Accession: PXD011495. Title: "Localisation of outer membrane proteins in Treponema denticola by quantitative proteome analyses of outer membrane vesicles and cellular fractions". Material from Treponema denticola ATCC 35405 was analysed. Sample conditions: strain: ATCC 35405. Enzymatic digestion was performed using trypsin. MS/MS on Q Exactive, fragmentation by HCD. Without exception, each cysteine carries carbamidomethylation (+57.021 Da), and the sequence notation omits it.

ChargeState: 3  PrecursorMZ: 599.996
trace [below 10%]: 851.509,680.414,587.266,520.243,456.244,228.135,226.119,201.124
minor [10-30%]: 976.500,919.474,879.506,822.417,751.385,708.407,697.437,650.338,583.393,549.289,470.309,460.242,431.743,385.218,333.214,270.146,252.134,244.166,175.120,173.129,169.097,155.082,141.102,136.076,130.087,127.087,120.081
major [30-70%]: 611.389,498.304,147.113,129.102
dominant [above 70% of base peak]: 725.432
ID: REVLLNPGPATTTDSVK (0.99)
Formula: C77H132N22O27
Calculated monoisotopic mass: 1796.9632 Da
Cleavages seen: 12 of 16
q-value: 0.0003
Protein's organism: Treponema denticola
Stretches of unproven order: R1-V3, T13-D14, S15-V16
Assigned peaks:
b6	725.432
y1-H2O	129.102
b4	498.304
b5	611.389
y1	147.113
y9	919.474
internal PA	169.097
y7	751.385
y1-NH3	130.087
a5	583.393
internal PA-CO	141.102
a6	697.437
internal PG	155.082
b8-NH3 2+	431.743
y8	822.417
b8	879.506
b3	385.218
y10	976.500
internal PGP	252.134
a4	470.309
y9 2+	460.242
y6	650.338
y3	333.214
b6-NH3	708.407
internal PG-CO	127.087
internal PAT	270.146
y5	549.289
internal GPA	226.119
internal LN	228.135
a8	851.509
internal PATTTD	587.266